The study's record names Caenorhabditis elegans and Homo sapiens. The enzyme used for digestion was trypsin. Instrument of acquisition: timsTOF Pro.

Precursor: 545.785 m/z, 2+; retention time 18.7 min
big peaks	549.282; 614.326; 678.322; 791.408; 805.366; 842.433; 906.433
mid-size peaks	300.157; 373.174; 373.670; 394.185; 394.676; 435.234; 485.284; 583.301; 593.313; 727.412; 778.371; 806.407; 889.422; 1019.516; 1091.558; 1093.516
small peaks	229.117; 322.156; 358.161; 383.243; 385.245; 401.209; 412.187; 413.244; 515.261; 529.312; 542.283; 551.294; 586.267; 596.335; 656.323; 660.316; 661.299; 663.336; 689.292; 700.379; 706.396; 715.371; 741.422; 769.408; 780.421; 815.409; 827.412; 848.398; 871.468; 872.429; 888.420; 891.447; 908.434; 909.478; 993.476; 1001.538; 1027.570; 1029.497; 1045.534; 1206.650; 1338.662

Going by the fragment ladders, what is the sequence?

The 2+ precursor at m/z 545.785 corresponds to a neutral mass of 1089.555 Da.

Reading from the C-terminal end, the y series starts at water plus a proton (19.018):
y2 322.156: +303.138 = a gap, perhaps M(+15.99) + R
y3 435.234: +113.078 = L/I
y4 549.282: +114.048 = N
y5 678.322: +129.040 = E
y6 791.408: +113.086 = L/I
y7 906.433: +115.025 = D
y8 1019.516: +113.083 = L/I
Last y ion to MH+: 71.05 = A

The b ions, taken from the N-terminus, build up from a proton (1.007):
b? 300.157: +299.150 = a gap, perhaps L/I + W
b? 413.244: +113.087 = L/I
b? 542.283: +129.039 = E
b? 656.323: +114.040 = N
b? 769.408: +113.085 = L/I
From the final b ion to the full peptide (MH+, water subtracted): 303.14 = a gap, perhaps M(+15.99) + R

Together the steps give ALDLENL[303.138], with each open stretch written as its mass. Leu and Ile weigh the same, so both are written L.

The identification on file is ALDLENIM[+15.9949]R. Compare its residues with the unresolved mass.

303.138 = M[+15.9949]R (calculated 303.137)
The whole peptide comes to 1089.549 Da, against 1089.555 measured.

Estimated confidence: 0.99
Fragment matches:
229.117: internal LD
300.157: b3
322.156: y2
358.161: internal DLE
385.245: a4
413.244: b4
435.234: y3
485.284: y4-CH4SO
542.283: b5
549.282: y4
614.326: y5-CH4SO
656.323: b6
660.316: y5-H2O
661.299: y5-NH3
678.322: y5
727.412: y6-CH4SO
769.408: b7
791.408: y6
842.433: y7-CH4SO
888.420: y7-H2O
906.433: y7
1019.516: y8